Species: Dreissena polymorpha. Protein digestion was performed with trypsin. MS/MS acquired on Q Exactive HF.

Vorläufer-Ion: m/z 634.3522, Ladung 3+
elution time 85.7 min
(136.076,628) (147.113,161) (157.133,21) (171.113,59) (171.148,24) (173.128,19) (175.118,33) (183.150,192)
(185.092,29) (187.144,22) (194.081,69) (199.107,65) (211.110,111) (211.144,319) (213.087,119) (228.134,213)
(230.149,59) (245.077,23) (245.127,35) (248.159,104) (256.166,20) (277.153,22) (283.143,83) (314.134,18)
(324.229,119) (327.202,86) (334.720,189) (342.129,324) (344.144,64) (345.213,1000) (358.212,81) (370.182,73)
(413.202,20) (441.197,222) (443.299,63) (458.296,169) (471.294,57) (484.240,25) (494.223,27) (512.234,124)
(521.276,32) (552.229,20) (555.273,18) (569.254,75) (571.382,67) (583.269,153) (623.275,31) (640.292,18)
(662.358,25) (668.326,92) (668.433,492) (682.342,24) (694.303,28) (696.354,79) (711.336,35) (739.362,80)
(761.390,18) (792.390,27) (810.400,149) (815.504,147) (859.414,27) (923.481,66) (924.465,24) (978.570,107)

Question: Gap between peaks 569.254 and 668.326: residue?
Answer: The distance between the peaks is 99.072, which fits the residue mass of valine (V), 99.068.

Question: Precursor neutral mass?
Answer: A neutral mass of 1900.035 Da follows from (m/z − 1.00728) × 3.

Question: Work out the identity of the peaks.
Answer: {"136.076": "imm(Y)", "147.113": "y1", "171.113": "VA internal", "183.150": "PI-CO internal", "185.092": "PD-CO internal", "199.107": "PT internal", "211.110": "b2-NH3", "211.144": "PI internal", "213.087": "PD internal", "228.134": "b2", "230.149": "y2-H2O", "245.077": "DE internal", "245.127": "FP internal", "248.159": "y2", "256.166": "AAL internal", "277.153": "LY internal", "324.229": "PII internal", "327.202": "y3-H2O", "334.720": "y6 2+", "342.129": "PDE internal", "344.144": "DEV internal", "345.213": "y3", "358.212": "FPI internal", "441.197": "PDEV internal", "458.296": "y4", "471.294": "FPII internal", "512.234": "PDEVA internal", "521.276": "LYFP internal", "552.229": "b5-NH3", "569.254": "b5", "571.382": "y5", "583.269": "PDEVAA internal", "668.326": "b6", "668.433": "y6", "739.362": "b7", "792.390": "b8-H2O", "810.400": "b8", "815.504": "y7", "923.481": "b9", "978.570": "y8"}

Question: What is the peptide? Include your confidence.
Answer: VQPDEVAALYFPIIPTK
Certainty: 99%